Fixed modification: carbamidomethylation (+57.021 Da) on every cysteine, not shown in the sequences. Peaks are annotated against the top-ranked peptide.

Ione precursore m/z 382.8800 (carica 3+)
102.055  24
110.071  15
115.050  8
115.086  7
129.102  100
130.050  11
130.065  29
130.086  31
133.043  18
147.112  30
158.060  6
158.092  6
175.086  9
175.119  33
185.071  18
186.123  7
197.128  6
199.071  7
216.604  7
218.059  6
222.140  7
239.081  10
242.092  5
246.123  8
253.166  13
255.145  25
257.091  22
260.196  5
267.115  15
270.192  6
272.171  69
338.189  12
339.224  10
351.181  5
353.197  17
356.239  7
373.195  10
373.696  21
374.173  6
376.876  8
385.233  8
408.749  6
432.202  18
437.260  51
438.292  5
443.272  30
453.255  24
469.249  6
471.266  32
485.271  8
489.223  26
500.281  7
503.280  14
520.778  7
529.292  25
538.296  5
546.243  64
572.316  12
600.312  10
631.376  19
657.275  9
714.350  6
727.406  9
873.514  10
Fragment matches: Imm-E (102.055) | y(1)-H2O (129.102) | y(1)-NH3 (130.086) | y(1) (147.112) | a(2) (246.123) | y(2) (260.196) | parent-H2O^3+ (376.876) | y(7)^2+ (408.749) | y(8)^2+ (437.260) | y(4)-H2O (485.271) | internal KKEN (500.281) | y(4) (503.280) | y(9)-H2O^2+ (529.292) | y(9)^2+ (538.296) | y(5) (631.376) | y(8) (873.514)
Candidates, best first:
1. AW[+15.9949]GGKKENLK (0.90)
PTMs: oxidation on W2; Formula: C51H83N15O15; Calculated monoisotopic mass: 1145.6193 Da; Intensity explained: 33%; Bonds covered: 7 of 9; Source protein: Fructose-bisphosphate aldolase A (ALDOA, P04075); Order not shown by the fragments: G4-K5, E7-N8

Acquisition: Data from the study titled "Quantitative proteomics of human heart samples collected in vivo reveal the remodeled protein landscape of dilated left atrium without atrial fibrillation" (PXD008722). The sample comes from Homo sapiens. Tissue homogenized, TCA precipitated, reduced/alkylated, Lys-C/trypsin in-solution digest, C18 SepPak desalting, high-pH reversed-phase prefractionation into 12 fractions; nano-LC C18 1 h gradient, Q Exactive HF, positive ESI, data-dependent Top12 HCD. The sample: material: right atrium biopsy; clinical group: mitral valve regurgitation; fraction: 3. Enzymatic digestion was performed using trypsin. The technique used to fragment the peptides was HCD.